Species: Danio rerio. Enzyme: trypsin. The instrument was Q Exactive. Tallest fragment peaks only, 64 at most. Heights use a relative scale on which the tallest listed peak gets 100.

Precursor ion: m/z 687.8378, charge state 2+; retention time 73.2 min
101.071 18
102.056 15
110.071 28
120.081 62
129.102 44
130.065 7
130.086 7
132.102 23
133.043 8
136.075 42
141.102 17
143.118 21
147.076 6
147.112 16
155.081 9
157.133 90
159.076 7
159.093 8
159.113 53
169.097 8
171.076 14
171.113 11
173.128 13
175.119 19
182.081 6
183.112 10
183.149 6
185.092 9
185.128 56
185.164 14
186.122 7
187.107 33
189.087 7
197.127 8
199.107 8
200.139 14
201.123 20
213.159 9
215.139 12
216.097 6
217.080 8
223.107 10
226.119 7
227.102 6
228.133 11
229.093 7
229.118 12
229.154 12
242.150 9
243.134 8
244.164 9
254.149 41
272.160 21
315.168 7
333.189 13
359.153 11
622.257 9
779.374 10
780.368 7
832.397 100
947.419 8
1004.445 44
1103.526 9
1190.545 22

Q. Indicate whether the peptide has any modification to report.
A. Yes. Reportable: carbamidomethylation on C9.

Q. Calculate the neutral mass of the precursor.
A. 1373.661 Da. Working: subtract the proton mass 1.00728 from the m/z, then multiply by 2.

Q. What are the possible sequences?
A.
- AISVGDPLC(cam)EGTR: confident

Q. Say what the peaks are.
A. imm(E) = 102.056 | imm(C(cam)) = 133.043 | a2 = 157.133 | y1 = 175.119 | b2 = 185.128 | a3 = 244.164 | b3-H2O = 254.149 | b3 = 272.160 | y3 = 333.189 | int. SVGD = 359.153 | y5 = 622.257 | y7 = 832.397 | y8 = 947.419 | y9 = 1004.445 | y10 = 1103.526 | y11 = 1190.545